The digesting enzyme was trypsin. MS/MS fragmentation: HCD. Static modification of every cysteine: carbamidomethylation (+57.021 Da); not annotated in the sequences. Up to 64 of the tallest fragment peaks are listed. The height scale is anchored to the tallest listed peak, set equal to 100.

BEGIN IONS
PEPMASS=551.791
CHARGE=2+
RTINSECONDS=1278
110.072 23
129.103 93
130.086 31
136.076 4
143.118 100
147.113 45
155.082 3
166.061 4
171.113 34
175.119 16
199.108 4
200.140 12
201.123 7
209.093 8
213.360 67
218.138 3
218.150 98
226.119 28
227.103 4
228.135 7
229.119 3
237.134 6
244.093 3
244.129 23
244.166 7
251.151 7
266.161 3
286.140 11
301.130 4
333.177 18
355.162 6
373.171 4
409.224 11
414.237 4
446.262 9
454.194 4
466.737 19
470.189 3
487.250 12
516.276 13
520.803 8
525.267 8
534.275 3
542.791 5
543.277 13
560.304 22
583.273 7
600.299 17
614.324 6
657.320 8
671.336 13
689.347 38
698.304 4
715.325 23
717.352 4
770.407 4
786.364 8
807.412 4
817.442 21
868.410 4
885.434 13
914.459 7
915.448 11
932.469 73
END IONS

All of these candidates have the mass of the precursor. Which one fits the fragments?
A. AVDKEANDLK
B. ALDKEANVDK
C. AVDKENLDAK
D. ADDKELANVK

Which one? C, AVDKENLDAK. Matched b and y ions by option: 13 for A, 2 for B, 18 for C and 2 for D.

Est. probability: 0.99
Ions assigned:
y(1)-H2O 129.10
y(1)-NH3 130.09
a(2) 143.12
y(1) 147.11
b(2) 171.11
y(2)-H2O 200.14
y(2)-NH3 201.12
y(2) 218.15
NL internal 228.14
LD internal 229.12
EN internal 244.09
DK internal 244.13
b(3) 286.14
y(3) 333.18
DKE-H2O internal 355.16
DKE internal 373.17
y(7)++ 409.22
b(4) 414.24
y(4) 446.26
y(8)++ 466.74
y(9)++ 516.28
b(5)-H2O 525.27
p-H2O++ 542.79
b(5) 543.28
y(5) 560.30
b(6) 657.32
y(6)-H2O 671.34
y(6) 689.35
b(7) 770.41
y(7) 817.44
b(8)-NH3 868.41
b(8) 885.43
y(8)-H2O 914.46
y(8)-NH3 915.45
y(8) 932.47